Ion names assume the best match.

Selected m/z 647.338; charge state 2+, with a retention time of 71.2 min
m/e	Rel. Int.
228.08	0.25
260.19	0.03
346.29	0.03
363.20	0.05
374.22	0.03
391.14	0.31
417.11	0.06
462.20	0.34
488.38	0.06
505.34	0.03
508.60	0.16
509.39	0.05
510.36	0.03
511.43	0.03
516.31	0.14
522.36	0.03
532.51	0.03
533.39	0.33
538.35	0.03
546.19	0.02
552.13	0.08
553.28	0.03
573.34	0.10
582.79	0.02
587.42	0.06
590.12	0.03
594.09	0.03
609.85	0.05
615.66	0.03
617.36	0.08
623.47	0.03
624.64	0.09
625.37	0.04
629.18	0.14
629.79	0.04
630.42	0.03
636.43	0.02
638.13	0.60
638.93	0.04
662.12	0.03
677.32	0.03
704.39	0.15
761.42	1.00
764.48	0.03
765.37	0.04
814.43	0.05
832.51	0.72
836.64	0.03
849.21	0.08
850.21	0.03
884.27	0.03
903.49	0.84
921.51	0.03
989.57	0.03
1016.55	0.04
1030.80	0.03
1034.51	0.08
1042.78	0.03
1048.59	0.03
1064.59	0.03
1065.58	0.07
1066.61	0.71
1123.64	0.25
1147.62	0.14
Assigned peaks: {"b2": 228.08, "y2": 260.19, "a3": 363.20, "b3": 391.14, "b4": 462.20, "y4": 488.38, "a5": 505.34, "b5-NH3": 516.31, "b5": 533.39, "b6-NH3": 573.34, "y5": 617.36, "parent-H2O²⁺": 638.13, "b7": 677.32, "y6": 704.39, "y7": 761.42, "y8-H2O": 814.43, "y8": 832.51, "y9": 903.49, "b9": 921.51, "b10-H2O": 1016.55, "b10": 1034.51, "y10-H2O": 1048.59, "y10": 1066.61, "y11": 1123.64, "b11": 1147.62}
Ranked matches:
1) (+57.02)-IGYAAGSEDIIK, favoured, 80%
Neutral mass: 1292.661 Da

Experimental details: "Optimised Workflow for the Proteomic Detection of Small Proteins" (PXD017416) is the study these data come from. Taxonomy: Bacillus subtilis subsp. subtilis str. 168. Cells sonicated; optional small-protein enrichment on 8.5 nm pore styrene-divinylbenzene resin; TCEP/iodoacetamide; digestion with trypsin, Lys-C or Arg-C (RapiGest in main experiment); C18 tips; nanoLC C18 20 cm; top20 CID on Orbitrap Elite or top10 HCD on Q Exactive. Protein digestion was performed with trypsin. Fragmentation | CID. The fragment scans are low resolution (about ±0.5 m/z).